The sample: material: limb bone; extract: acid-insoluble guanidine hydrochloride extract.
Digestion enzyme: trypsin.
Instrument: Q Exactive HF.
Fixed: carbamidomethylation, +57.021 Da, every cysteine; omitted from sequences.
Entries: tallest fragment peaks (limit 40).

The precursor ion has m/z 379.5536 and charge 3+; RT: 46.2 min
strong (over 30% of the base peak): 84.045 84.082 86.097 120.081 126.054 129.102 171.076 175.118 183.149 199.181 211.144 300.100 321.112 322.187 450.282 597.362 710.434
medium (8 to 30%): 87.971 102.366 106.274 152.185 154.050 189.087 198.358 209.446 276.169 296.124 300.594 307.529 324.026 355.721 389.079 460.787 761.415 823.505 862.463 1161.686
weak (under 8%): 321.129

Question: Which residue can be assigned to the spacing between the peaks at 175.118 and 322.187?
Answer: gap=147.069; residue=phenylalanine (F); residue mass=147.068

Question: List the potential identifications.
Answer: ESPLLFKFR (confidence 99%)

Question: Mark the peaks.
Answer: immonium E-H2O at 84.045; immonium K-NH3 at 84.082; immonium L/I at 86.097; immonium F at 120.081; y(1) at 175.118; a(2) at 189.087; b(3)-H2O at 296.124; y(7)³⁺ at 307.529; y(2) at 322.187; y(5)²⁺ at 355.721; y(3) at 450.282; y(7)²⁺ at 460.787; y(5) at 710.434